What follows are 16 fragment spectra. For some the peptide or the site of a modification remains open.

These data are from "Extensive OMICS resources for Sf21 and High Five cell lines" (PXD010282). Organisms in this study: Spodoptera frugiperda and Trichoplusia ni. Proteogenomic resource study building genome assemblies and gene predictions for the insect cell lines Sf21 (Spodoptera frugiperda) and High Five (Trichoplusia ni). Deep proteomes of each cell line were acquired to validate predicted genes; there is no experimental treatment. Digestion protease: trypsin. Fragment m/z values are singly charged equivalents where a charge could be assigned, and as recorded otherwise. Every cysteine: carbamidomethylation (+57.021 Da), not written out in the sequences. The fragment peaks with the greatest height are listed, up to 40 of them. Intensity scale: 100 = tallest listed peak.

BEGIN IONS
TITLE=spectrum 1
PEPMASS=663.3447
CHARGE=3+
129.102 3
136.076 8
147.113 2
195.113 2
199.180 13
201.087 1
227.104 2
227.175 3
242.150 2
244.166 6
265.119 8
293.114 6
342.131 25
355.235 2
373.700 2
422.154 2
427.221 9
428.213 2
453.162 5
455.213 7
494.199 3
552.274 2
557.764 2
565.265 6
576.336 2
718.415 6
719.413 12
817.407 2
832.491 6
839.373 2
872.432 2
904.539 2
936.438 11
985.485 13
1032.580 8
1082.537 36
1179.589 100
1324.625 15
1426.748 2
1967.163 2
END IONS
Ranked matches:
- LLQPEDIPPPEEKEEPK, probability 90%
Elemental formula: C89H142N20O31; Bond coverage: 7 of 16
Labelled peaks:
129.102,y1-18
147.113,y1
195.113,int. PP
199.180,a2
227.104,int. PE
227.175,b2
242.150,int. LQ
244.166,y2
342.131,int. PED
355.235,b3
455.213,int. PEDI
817.407,y14^2
872.432,y15-18^2
985.485,y8
1082.537,y9
1179.589,y10

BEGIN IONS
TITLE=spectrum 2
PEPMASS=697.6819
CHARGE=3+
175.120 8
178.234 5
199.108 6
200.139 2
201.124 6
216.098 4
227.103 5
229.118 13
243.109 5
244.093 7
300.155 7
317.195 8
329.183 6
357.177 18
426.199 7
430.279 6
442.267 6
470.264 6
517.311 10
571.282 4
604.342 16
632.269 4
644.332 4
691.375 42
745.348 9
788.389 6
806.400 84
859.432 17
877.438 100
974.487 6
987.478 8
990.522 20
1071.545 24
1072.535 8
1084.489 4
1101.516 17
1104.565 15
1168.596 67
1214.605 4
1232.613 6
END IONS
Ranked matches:
- IDAGLSSSQQNLADSSSIAAR, probability 99%
Elemental formula: C84H143N27O35; Bond coverage: 16 of 20
Labelled peaks:
175.120,y1
201.124,a2
216.098,int. SQ
229.118,b2
243.109,int. QN
244.093,int. DAG
300.155,b3
317.195,y3
329.183,a4
357.177,b4
430.279,y4
442.267,a5
470.264,b5
517.311,y5
604.342,y6
644.332,b7
691.375,y7
788.389,y8-18
806.400,y8
877.438,y9
987.478,b10
990.522,y10
1084.489,b11-17
1101.516,b11
1104.565,y11
1214.605,b12
1232.613,y12

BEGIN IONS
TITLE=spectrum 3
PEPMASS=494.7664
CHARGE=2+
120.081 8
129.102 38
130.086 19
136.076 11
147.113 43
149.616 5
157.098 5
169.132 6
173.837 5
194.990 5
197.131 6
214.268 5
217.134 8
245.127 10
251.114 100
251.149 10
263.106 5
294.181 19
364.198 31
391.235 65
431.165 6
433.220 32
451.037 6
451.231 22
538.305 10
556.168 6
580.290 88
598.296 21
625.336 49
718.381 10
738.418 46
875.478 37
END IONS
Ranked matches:
- [+42.0106]-AHISFPFK, probability 99%
Elemental formula: C49H69N11O11; Bond coverage: 7 of 7
Labelled peaks:
120.081,Imm-F
129.102,y1-18
130.086,y1-17
147.113,y1
217.134,int. FP-28
245.127,int. FP
251.114,b2
251.149,int. HI
294.181,y2
364.198,b3
391.235,y3
433.220,b4-18
451.231,b4
538.305,y4
580.290,b5-18
598.296,b5
625.336,y5
738.418,y6
875.478,y7

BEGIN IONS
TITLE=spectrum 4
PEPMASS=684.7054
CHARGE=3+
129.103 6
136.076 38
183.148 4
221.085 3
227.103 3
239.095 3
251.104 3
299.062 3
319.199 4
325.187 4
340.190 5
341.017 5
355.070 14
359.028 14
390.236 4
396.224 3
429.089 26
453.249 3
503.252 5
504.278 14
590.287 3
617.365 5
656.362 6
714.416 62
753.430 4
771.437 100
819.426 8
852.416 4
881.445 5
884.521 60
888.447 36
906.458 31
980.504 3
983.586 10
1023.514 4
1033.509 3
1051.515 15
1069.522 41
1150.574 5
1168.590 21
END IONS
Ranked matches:
- TSKPELYSYVLGPINATAK, probability 99%
Elemental formula: C94H150N22O29; Bond coverage: 11 of 18
Labelled peaks:
129.103,y1-18
136.076,Imm-Y
227.103,int. PE
251.104,int. YS
319.199,y3
325.187,int. PIN
390.236,y4
396.224,b4-18
503.252,int. PELY
504.278,y5
590.287,int. PELYS
617.365,y6
656.362,b6
714.416,y7
753.430,y8-18
771.437,y8
819.426,b7
884.521,y9
888.447,b8-18
906.458,b8
983.586,y10
1051.515,b9-18
1069.522,b9
1150.574,b10-18
1168.590,b10

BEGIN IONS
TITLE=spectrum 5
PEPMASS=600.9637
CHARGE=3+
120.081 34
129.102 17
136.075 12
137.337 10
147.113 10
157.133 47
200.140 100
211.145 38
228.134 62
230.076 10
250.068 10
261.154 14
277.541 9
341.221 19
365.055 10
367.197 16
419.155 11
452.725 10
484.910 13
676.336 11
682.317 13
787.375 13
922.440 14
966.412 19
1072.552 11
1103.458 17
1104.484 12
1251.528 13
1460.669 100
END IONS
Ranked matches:
- NLLPLFHTSGEDSENK, probability 90%
Elemental formula: C78H121N21O28; Bond coverage: 7 of 15
Labelled peaks:
120.081,Imm-F
129.102,y1-18
147.113,y1
200.140,a2
211.145,int. LP
228.134,b2
261.154,y2
341.221,b3
682.317,y12^2
787.375,y14^2
966.412,y9
1103.458,y10
1460.669,y13

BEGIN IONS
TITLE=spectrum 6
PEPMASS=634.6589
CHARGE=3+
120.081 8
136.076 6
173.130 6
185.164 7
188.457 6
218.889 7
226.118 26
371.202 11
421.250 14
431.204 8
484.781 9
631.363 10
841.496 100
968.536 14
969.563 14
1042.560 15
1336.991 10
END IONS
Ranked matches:
- LSCAELCGGLPLLFSHK, probability 60%
Labelled peaks:
120.081,Imm-F
173.130,a2
371.202,y3
421.250,y7^2
631.363,y5
841.496,y7

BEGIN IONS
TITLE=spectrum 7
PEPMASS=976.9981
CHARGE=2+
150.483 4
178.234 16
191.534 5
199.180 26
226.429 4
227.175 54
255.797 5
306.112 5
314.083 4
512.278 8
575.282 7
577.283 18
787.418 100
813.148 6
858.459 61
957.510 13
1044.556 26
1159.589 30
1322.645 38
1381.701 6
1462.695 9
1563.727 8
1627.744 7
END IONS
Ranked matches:
- ILVTGM[+15.9949]YDSVAPLTEAEK, probability 99%
Elemental formula: C86H141N19O30S; Bond coverage: 9 of 17
Labelled peaks:
199.180,a2
227.175,b2
306.112,int. TGM[+15.9949]
577.283,y5
787.418,y7
858.459,y8
957.510,y9
1044.556,y10
1159.589,y11
1322.645,y12
1462.695,y14-64
1627.744,y15

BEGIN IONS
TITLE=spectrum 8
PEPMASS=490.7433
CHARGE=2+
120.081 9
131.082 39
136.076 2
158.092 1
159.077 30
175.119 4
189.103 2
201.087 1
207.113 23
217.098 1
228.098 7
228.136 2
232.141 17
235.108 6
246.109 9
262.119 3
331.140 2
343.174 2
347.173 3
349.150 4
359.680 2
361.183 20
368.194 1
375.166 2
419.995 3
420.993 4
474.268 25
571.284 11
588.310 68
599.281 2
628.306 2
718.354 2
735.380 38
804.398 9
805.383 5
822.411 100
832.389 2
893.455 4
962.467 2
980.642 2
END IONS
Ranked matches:
- SASFNLEGR, probability 99%
Elemental formula: C41H65N13O15; Bond coverage: 8 of 8
Labelled peaks:
120.081,Imm-F
131.082,a2
158.092,y1-17
159.077,b2
175.119,y1
207.113,int. SF-28
217.098,int. SF-18
228.098,b3-18
228.136,int. NL
232.141,y2
235.108,int. SF
246.109,b3
262.119,int. FN
331.140,int. SFN-18
343.174,y3-18
349.150,int. SFN
359.680,y6-17^2
361.183,y3
368.194,y6^2
375.166,b4-18
474.268,y4
571.284,y5-17
588.310,y5
718.354,y6-17
735.380,y6
804.398,y7-18
805.383,y7-17
822.411,y7
893.455,y8

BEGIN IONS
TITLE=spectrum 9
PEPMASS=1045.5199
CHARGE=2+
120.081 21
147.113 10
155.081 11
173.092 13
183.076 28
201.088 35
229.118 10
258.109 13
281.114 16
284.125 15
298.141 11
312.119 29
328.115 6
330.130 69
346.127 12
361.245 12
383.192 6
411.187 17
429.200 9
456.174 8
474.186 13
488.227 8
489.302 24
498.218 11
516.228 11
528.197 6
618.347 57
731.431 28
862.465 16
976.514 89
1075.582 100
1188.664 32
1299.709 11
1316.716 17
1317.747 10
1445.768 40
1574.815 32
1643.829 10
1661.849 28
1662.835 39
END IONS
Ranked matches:
- EAEVSEEQIVNMIEQTIK, probability 99%
Elemental formula: C88H148N22O34S; Bond coverage: 15 of 17
Labelled peaks:
147.113,y1
173.092,a2
183.076,b2-18
201.088,b2
229.118,int. EV
258.109,int. EQ
312.119,b3-18
328.115,int. SEE-18
330.130,b3
346.127,int. SEE
361.245,y3
411.187,b4-18
429.200,b4
474.186,int. SEEQ
489.302,y4
498.218,b5-18
516.228,b5
618.347,y5
731.431,y6
862.465,y7
976.514,y8
1075.582,y9
1188.664,y10
1299.709,y11-17
1316.716,y11
1445.768,y12
1574.815,y13
1643.829,y14-18
1661.849,y14

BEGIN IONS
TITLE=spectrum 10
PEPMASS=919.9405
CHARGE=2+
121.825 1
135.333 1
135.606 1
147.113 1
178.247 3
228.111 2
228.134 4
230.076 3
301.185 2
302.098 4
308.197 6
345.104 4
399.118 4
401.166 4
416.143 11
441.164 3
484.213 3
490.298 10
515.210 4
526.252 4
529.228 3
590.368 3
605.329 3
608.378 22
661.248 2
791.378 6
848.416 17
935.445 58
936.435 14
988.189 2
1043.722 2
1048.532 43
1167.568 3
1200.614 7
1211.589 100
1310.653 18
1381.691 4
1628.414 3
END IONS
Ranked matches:
- LNDDAVYISGGEDTTLR, probability 99%
Elemental formula: C77H123N21O31; Bond coverage: 10 of 16
Labelled peaks:
228.134,b2
230.076,int. ND
302.098,int. DDA
345.104,int. NDD
401.166,int. DDAV
416.143,int. NDDA
441.164,b4-17
490.298,y4
529.228,b5
605.329,y5
791.378,y7
848.416,y8
935.445,y9
1048.532,y10
1211.589,y11
1310.653,y12
1381.691,y13

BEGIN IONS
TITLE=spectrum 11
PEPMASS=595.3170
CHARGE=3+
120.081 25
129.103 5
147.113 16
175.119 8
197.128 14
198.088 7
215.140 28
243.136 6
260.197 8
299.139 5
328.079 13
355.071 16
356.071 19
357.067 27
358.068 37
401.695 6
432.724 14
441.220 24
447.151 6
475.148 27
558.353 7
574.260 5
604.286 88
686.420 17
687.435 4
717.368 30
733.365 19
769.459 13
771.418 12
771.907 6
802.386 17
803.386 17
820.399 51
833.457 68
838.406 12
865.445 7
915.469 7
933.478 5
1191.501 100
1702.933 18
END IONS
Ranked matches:
- ELAAHTQSIM[+15.9949]QNALIK, probability 90%
Elemental formula: C76H130N22O25S; Bond coverage: 6 of 15
Labelled peaks:
129.103,y1-18
147.113,y1
215.140,a2
243.136,b2
260.197,y2
686.420,y6
733.365,b7-18
769.459,y7-64
820.399,b8-18
833.457,y7
838.406,b8
933.478,b9-18

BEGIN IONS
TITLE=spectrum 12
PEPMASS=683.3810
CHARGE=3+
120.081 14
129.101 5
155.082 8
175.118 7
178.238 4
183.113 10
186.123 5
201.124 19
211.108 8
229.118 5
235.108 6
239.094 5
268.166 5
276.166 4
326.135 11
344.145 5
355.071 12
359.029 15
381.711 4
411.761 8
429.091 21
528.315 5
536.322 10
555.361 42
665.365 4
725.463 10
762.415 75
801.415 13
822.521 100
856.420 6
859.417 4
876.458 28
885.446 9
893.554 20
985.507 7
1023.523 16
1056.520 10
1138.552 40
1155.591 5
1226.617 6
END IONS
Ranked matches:
- GKNPPTNFEAVAPGIPVLAR, probability 90%
Elemental formula: C93H150N26O26; Bond coverage: 8 of 19
Labelled peaks:
120.081,Imm-F
155.082,int. PG
175.118,y1
186.123,b2
268.166,int. VAP
411.761,y8^2
555.361,y5
725.463,y7
822.521,y8
856.420,b8
893.554,y9
1056.520,b10
1138.552,b11-17
1155.591,b11
1226.617,b12

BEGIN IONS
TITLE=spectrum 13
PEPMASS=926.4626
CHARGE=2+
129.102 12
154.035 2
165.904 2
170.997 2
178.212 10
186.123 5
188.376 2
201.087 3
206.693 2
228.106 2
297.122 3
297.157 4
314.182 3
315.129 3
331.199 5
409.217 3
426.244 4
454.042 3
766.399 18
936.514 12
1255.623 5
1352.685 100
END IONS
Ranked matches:
- GEQGKPGFDGLPGWPGPR, probability 90%
Elemental formula: C84H122N24O24; Bond coverage: 6 of 17
Labelled peaks:
186.123,int. GK
297.122,b3-18
314.182,int. QGK
315.129,b3
409.217,y4-17
426.244,y4
766.399,y7
936.514,y9
1255.623,y12
1352.685,y13

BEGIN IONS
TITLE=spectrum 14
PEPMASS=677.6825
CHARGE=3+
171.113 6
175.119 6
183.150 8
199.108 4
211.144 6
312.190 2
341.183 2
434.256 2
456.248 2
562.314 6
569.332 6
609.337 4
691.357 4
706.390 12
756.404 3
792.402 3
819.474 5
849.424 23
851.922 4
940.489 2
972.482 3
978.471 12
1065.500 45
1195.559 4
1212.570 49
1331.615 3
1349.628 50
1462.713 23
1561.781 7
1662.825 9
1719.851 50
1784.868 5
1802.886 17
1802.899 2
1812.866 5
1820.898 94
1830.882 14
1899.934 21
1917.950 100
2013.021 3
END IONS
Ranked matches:
- LPTGTVLHFSEGTEQMKR, probability 99%
Elemental formula: C88H143N25O28S; Bond coverage: 16 of 17
Labelled peaks:
171.113,int. PT-28
175.119,y1
183.150,a2
199.108,int. PT
211.144,b2
312.190,b3
434.256,y3
456.248,int. PTGTV
562.314,y4
569.332,b6
691.357,y5
792.402,y6
819.474,b8
849.424,y7
851.922,y15-17^2
978.471,y8
1065.500,y9
1212.570,y10
1331.615,y11-18
1349.628,y11
1462.713,y12
1561.781,y13
1662.825,y14
1719.851,y15
1802.886,y16-18
1820.898,y16
1899.934,y17-18
1917.950,y17

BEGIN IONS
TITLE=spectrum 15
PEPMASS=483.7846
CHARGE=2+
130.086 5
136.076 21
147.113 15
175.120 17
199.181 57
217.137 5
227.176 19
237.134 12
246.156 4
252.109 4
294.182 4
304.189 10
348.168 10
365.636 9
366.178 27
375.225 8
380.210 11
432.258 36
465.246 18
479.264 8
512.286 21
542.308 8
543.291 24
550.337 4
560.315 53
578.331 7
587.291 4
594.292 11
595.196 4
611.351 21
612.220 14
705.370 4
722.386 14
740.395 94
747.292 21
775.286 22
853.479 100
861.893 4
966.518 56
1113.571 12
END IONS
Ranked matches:
- ILEVHVEK, probability 99%
Elemental formula: C44H75N11O13; Bond coverage: 6 of 7
Labelled peaks:
130.086,y1-17
147.113,y1
199.181,a2
227.176,b2
237.134,int. VH
348.168,int. EVH-18
366.178,int. EVH
375.225,y3
465.246,int. EVHV
479.264,int. LEVH
512.286,y4
611.351,y5
722.386,y6-18
740.395,y6
853.479,y7

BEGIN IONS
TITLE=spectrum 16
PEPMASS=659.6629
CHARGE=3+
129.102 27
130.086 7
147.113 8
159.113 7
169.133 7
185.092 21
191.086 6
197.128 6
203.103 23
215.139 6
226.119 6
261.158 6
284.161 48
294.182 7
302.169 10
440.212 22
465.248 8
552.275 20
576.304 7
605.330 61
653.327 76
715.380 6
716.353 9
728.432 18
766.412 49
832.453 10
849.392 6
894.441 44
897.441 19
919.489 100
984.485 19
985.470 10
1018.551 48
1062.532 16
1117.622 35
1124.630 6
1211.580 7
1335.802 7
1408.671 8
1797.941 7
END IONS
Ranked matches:
- GEGPVKPDNVSMITSGFNK, probability 99%
Elemental formula: C85H137N23O29S; Bond coverage: 10 of 18
Labelled peaks:
129.102,y1-18
130.086,y1-17
147.113,y1
261.158,y2
284.161,int. ITS-18
302.169,int. ITS
440.212,b5
465.248,y4
552.275,y5
653.327,y6
766.412,y7
894.441,b9
897.441,y8
984.485,y9
1062.532,b11-18
1211.580,b12
1408.671,b14-17